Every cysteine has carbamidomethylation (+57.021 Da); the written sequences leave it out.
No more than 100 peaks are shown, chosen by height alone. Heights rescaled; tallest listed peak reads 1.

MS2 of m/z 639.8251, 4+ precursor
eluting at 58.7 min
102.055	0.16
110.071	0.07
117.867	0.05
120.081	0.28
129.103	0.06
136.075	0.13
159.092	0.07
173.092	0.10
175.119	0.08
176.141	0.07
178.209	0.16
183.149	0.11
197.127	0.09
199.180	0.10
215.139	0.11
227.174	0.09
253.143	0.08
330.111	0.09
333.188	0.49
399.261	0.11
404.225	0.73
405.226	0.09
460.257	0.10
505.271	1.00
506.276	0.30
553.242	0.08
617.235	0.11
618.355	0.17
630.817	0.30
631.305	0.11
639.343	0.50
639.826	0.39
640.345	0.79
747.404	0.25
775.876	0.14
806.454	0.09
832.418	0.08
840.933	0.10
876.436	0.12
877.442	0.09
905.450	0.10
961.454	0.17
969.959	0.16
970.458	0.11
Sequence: EAM(ox)EWVIHKLNAEIEELTASAR (90%)
Modified residues: oxidation on M3; Molecular formula: C111H178N30O37S; Calculated mass: 2555.2690 Da; Precursor mass error: +0.9 ppm; Explained intensity: 62%; Bonds covered: 7 of 21; Measured neutral mass: 2555.271 Da; Order taken from the database: E1-I14, S20-A21
Ion assignments:
ion	m/z
a1	102.055
imm. H	110.071
imm. W	159.092
a2	173.092
y1	175.119
int LT-H2O	197.127
int LT	215.139
y5 2+	253.143
b3-H2O	330.111
y3	333.188
y4	404.225
y4 iso1	405.226
y5	505.271
y5 iso1	506.276
y6	618.355
precursor 4+	639.826
y7	747.404
b13-NH3 2+	775.876
b14-NH3 2+	832.418
b14 2+	840.933
y8	876.436
y8 iso1	877.442
b15 2+	905.450
b16-NH3 2+	961.454
b16 2+	969.959
b16 2+ iso1	970.458

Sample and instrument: Sample conditions: run type: standard; material: synthetic tryptic peptide pool. Acquisition details: instrument Orbitrap Fusion ETD, fragmentation HCD. Sample: chemically synthesised peptides.